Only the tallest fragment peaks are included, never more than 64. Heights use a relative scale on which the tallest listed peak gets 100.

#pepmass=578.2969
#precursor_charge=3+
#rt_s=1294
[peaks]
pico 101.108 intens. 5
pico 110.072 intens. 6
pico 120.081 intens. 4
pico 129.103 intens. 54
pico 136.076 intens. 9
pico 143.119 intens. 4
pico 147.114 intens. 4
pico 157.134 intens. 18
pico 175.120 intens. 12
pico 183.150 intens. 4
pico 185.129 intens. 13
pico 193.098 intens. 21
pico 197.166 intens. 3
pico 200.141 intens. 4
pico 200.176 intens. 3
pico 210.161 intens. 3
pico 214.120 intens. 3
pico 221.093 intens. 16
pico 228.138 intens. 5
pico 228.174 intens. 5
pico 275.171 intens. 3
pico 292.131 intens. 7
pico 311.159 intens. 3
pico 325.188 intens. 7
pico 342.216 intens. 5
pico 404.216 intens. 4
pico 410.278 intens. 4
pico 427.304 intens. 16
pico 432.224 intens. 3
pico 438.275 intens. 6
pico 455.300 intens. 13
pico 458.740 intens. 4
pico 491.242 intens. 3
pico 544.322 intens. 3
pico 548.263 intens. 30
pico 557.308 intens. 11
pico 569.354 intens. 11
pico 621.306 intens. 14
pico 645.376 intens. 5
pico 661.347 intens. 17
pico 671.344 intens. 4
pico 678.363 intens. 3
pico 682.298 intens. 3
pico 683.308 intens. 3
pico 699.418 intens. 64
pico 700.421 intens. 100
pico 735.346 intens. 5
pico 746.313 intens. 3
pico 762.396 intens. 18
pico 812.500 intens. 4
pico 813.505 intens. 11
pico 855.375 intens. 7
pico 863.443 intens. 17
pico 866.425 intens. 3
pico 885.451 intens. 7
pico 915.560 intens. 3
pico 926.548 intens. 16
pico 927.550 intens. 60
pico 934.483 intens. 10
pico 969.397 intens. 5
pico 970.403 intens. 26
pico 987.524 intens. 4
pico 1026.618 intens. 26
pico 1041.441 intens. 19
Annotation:
m/z 101.108: K immonium
m/z 157.134: a(2)
m/z 175.120: y(1)
m/z 185.129: b(2)
m/z 311.159: y(5)²⁺
m/z 557.308: y(5)-CH4SO
m/z 621.306: y(5)
m/z 735.346: y(6)
m/z 885.451: b(7)
Suggested sequence: LAEKWEQINPTTM[Oxidation]R
Confidence: fairly confident
Modified residues: oxidation on M13
Chemical formula: C75H121N21O24S
Monoisotopic mass: 1731.8614 Da
Explained intensity: 11%
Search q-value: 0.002
From protein: Oligopeptide/dipeptide ABC transporter, periplasmic oligopeptide/dipeptide-binding protein (DVU_0169, Q72FP4)
Location: 75-88
Organism: Nitratidesulfovibrio vulgaris
Neutral mass: 1731.869 Da
Another precursor seems to contribute: GYATTIGNAMR, 2+, precursor 577.79. Ions: b(2) 221.093, b(3) 292.131, y(4) 491.242, y(5) 548.263, y(6) 661.347, y(7) 762.396, y(8) 863.443, y(9) 934.483

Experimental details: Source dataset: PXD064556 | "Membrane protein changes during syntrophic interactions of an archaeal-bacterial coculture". The study's record names Nitratidesulfovibrio vulgaris str. Hildenborough and Methanococcus maripaludis S2. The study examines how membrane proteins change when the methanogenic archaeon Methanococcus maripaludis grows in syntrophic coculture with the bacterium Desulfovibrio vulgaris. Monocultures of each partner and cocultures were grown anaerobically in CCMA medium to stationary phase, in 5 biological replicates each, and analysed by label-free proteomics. The protease used was trypsin. Mass spectrometer: Orbitrap Exploris 480. Fragmentation method: HCD.